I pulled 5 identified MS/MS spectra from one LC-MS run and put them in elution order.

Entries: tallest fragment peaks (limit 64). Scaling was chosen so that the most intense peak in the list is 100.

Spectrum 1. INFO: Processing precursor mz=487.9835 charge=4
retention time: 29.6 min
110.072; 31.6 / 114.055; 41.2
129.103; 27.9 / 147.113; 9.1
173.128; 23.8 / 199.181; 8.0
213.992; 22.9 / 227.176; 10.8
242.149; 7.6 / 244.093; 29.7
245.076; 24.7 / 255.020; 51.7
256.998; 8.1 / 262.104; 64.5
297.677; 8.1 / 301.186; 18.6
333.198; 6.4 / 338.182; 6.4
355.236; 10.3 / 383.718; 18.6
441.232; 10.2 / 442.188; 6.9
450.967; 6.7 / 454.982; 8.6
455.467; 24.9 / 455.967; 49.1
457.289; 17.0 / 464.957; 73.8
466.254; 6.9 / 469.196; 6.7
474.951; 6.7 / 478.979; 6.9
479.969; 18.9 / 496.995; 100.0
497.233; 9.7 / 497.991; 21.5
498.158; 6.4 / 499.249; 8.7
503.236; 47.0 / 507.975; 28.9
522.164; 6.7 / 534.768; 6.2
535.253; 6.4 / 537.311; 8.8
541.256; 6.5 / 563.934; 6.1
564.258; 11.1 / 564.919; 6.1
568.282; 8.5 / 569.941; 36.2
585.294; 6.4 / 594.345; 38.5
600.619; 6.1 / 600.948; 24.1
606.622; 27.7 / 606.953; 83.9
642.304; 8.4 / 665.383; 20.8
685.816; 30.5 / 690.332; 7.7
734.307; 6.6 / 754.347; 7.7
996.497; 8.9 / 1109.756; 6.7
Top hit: [Acetyl]-AQSLHSDTADDTAHRPGK (firm)
Mods: acetylation on the N-terminus; Backbone bonds with an ion: 13 of 17; Organism: Homo sapiens; Precursor neutral mass: 1947.905 Da
Fragment matches: 503.24 y14 3+, 114.06 b1, 594.35 y5, 569.94 y16 3+, 110.07 imm(H), 685.82 y13 2+, 129.10 y1-H2O, 665.38 y6, 383.72 y7 2+, 301.19 y3, 457.29 y4, 441.23 y8 2+, 147.11 y1, 996.50 y9, 642.30 y12 2+, 297.68 y5 2+, 754.35 y14 2+, 466.25 internal TAHR, 338.18 internal SLH, 333.20 y6 2+

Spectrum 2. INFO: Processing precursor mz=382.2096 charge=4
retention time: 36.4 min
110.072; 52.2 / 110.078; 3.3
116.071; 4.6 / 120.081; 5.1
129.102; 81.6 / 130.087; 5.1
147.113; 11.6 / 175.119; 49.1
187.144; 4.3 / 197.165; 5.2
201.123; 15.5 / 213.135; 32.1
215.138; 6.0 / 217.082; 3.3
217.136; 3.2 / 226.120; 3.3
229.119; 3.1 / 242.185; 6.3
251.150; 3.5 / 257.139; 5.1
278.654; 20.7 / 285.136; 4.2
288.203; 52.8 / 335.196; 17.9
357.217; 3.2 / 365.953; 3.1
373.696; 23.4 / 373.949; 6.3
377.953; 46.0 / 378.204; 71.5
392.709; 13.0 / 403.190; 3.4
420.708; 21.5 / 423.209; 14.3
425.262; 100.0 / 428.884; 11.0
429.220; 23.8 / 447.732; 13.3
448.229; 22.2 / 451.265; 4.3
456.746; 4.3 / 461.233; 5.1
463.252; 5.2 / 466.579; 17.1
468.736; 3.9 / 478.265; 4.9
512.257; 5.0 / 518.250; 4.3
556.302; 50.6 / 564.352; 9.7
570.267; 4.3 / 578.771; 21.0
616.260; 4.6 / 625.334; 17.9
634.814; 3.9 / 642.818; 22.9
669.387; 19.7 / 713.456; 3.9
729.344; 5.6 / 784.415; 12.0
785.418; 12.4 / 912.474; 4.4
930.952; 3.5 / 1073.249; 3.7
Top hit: KIKDEQDLMHIR (firm)
Mods: none; Backbone bonds with an ion: 10 of 11; Organism: Homo sapiens; Precursor neutral mass: 1524.809 Da
Fragment matches: 425.26 y3, 378.20 parent-NH3 4+ M+1, 288.20 y2, 110.07 imm(H), 556.30 y4, 175.12 y1, 377.95 parent-NH3 4+, 213.14 y3 2+, 429.22 b7 2+, 642.82 y10 2+, 448.23 y7-NH3 2+, 420.71 b7-NH3 2+, 578.77 y9 2+, 278.65 y4 2+, 669.39 y5, 335.20 y5 2+, 466.58 y11 3+, 201.12 internal DL-CO, 447.73 y7-H2O 2+, 392.71 y6 2+, 784.42 y6, 428.88 y10 3+, 242.19 b2, 512.26 y8-H2O 2+, 912.47 y7, 570.27 y9-NH3 2+, 456.75 y7 2+, 251.15 internal HI, 229.12 internal DL

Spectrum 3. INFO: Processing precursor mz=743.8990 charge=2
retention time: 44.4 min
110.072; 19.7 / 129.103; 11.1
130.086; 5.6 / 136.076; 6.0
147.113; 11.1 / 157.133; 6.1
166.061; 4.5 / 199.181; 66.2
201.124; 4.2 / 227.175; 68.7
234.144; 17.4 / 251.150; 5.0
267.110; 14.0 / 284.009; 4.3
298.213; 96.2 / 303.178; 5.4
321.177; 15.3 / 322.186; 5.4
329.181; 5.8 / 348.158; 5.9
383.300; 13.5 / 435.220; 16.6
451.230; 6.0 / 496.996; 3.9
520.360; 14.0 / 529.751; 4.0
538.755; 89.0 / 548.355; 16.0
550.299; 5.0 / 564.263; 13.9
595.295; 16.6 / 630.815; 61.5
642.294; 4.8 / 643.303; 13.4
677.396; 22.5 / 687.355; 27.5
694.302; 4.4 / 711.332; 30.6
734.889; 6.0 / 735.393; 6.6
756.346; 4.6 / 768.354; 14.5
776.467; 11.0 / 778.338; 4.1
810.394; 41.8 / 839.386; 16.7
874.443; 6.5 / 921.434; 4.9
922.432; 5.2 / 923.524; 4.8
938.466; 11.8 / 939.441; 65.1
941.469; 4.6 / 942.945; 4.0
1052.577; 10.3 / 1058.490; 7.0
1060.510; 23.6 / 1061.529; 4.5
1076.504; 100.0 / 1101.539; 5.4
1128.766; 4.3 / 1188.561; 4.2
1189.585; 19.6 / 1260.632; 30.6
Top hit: IIAIHEVFENSSK (firm)
Mods: none; Backbone bonds with an ion: 12 of 12; Organism: Homo sapiens; Precursor neutral mass: 1485.783 Da
Fragment matches: 1076.50 y9, 298.21 b3, 538.76 y9 2+, 227.18 b2, 199.18 a2, 939.44 y8, 630.82 y11 2+, 810.39 y7, 711.33 y6, 1260.63 y11, 687.36 y12 2+, 677.40 b6, 110.07 imm(H), 1189.59 y10, 234.14 y2, 435.22 y4, 595.30 y10 2+, 548.36 b5, 321.18 y3, 267.11 internal HE, 520.36 a5, 564.26 y5, 147.11 y1, 129.10 y1-H2O, 776.47 b7, 1052.58 b9, 1058.49 y9-H2O, 735.39 parent-H2O 2+ M+1, 451.23 internal AIHE, 734.89 parent-H2O 2+, 130.09 y1-NH3, 322.19 internal AIH, 922.43 y8-H2O M+1, 251.15 internal IH, 921.43 y8-H2O, 694.30 y6-NH3, 529.75 y9-H2O 2+

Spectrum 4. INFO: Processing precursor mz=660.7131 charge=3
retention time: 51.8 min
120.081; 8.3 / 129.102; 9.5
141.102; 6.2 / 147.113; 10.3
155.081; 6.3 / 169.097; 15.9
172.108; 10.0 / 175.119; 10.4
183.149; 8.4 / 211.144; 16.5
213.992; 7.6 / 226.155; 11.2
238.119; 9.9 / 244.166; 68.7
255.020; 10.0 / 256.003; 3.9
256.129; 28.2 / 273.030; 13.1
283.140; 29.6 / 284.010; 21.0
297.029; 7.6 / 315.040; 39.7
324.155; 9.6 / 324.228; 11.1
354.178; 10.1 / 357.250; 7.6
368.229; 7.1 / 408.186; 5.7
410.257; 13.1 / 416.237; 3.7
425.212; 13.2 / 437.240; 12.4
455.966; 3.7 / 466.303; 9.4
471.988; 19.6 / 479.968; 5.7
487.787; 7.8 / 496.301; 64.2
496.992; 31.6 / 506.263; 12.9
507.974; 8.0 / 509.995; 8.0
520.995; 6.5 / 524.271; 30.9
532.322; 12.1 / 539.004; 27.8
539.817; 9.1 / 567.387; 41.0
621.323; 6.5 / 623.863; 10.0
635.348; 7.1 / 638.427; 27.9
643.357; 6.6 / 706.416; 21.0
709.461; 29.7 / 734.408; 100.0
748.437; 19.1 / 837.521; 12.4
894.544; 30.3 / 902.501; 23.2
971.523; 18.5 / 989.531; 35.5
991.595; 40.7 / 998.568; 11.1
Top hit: PPELSPIPASPGQAAPLLPK (firm)
Mods: none; Backbone bonds with an ion: 15 of 19; Organism: Homo sapiens; Precursor neutral mass: 1979.117 Da
Fragment matches: 734.41 b7, 244.17 y2, 496.30 y10 2+, 567.39 y5, 991.60 y10, 989.53 b10, 524.27 b5, 894.54 y9, 709.46 y7, 283.14 internal PGQ, 256.13 internal PAS, 638.43 y6, 902.50 b9, 706.42 a7, 971.52 b10-H2O, 211.14 internal PI, 169.10 internal PA, 425.21 internal PGQAA, 506.26 b5-H2O, 837.52 y8, 437.24 b4, 226.16 y2-H2O, 324.23 internal PLL, 147.11 y1, 354.18 internal PGQA, 623.86 y13 2+, 238.12 internal PAS-H2O, 324.16 b3, 129.10 y1-H2O, 539.82 y11 2+, 183.15 internal PI-CO, 487.79 y10-NH3 2+, 357.25 y3, 621.32 b6, 155.08 internal PG, 141.10 internal PA-CO

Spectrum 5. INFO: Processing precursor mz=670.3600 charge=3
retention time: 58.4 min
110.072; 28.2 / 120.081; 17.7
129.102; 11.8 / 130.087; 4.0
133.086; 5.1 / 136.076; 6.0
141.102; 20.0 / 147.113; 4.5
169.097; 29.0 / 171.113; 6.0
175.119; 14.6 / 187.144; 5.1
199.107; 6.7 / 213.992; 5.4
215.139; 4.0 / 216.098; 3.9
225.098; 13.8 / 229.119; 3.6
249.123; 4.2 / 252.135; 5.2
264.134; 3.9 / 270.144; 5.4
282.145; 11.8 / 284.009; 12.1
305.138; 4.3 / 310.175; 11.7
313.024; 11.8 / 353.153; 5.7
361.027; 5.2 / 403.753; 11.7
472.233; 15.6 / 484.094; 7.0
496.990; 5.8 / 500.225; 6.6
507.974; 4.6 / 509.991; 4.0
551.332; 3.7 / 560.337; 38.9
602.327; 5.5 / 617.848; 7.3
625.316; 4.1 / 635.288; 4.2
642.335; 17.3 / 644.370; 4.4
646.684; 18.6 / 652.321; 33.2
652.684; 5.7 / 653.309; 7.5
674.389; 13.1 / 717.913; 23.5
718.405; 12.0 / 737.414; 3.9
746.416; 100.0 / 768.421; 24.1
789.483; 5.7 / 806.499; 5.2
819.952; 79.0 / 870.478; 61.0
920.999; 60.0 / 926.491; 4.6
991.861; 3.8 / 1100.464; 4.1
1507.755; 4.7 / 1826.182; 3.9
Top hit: APTTFGSLDELAPPRPLAR (good)
Mods: none; Backbone bonds with an ion: 11 of 18; Organism: Homo sapiens; Precursor neutral mass: 2008.058 Da
Fragment matches: 746.42 y14 2+, 819.95 y15 2+, 870.48 y16 2+, 921.00 y17 2+, 560.34 y10 2+, 169.10 b2, 717.91 y13 2+, 141.10 a2, 646.68 y18 3+, 120.08 imm(F), 175.12 y1, 674.39 y12 2+, 403.75 y7 2+, 617.85 y11 2+, 199.11 internal PT, 171.11 internal PT-CO, 270.14 b3, 252.14 b3-H2O, 806.50 y7, 249.12 internal TF, 737.41 y14-H2O 2+, 551.33 y10-H2O 2+, 229.12 internal LD

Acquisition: Sample species: Homo sapiens. Frag. method: HCD.